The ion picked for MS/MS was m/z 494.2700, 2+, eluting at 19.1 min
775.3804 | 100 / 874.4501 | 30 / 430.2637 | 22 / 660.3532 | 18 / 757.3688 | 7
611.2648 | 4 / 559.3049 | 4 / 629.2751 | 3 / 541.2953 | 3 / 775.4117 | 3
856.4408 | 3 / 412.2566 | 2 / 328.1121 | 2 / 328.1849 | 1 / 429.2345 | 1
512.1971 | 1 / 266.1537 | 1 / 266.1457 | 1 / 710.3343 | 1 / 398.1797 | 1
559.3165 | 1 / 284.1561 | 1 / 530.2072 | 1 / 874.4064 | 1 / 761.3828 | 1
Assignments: 430.26 [y4] | 559.30 [y5] | 660.35 [y6] | 775.38 [y7] | 874.45 [y8] | 328.18 [b3] | 429.23 [b4] | 412.26 [y4-H2O] | 541.30 [y5-H2O] | 757.37 [y7-H2O] | 856.44 [y8-H2O]
Candidate: IVDTEPSVK
Confidence: 0.99
Could also be: -
Mods: none
Chemical formula: C43H74N10O16
Intensity explained: 89%
Cleavages seen: 5 of 8
Observed mass: 986.525 Da
Specificity: one end was not made by the enzyme

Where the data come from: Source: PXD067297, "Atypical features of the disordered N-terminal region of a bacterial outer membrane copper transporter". Source organism: Caulobacter vibrioides NA1000. Experimental condition: strain: NA1000; medium: PYE. The protease here was trypsin. The peptides were measured on timsTOF Pro.